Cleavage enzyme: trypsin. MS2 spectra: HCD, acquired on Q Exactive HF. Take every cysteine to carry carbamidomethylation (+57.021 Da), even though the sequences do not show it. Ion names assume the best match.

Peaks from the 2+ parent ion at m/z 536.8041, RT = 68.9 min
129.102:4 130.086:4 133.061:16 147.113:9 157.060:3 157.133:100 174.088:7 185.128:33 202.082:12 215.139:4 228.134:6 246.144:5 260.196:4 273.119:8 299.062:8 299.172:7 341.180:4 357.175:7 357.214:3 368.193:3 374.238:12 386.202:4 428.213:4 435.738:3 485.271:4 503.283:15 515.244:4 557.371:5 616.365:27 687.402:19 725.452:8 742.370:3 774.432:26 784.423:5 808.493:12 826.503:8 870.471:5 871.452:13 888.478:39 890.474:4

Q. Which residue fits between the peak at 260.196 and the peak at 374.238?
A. Between the peaks lies a gap of 114.042, matching asparagine (N), for which the residue mass is 114.043.

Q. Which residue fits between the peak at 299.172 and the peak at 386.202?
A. That is a gap of 87.030, so it matches serine (S) (residue mass 87.032).

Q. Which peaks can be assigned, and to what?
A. 129.102 is y1-H2O, 130.086 is y1-NH3, 147.113 is y1, 157.133 is a2, 174.088 is internal NS-CO, 185.128 is b2, 202.082 is internal NS, 228.134 is internal LN, 260.196 is y2, 273.119 is internal NSA, 299.172 is b3, 357.175 is internal LEN, 357.214 is y3-NH3, 368.193 is b4-H2O, 374.238 is y3, 386.202 is b4, 428.213 is internal ALEN, 435.738 is y8-H2O^2, 485.271 is y4-H2O, 503.283 is y4, 616.365 is y5, 687.402 is y6, 774.432 is y7, 870.471 is y8-H2O, 871.452 is y8-NH3, 888.478 is y8

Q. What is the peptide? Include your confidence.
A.
- ALNSALENIK (prob. 0.99)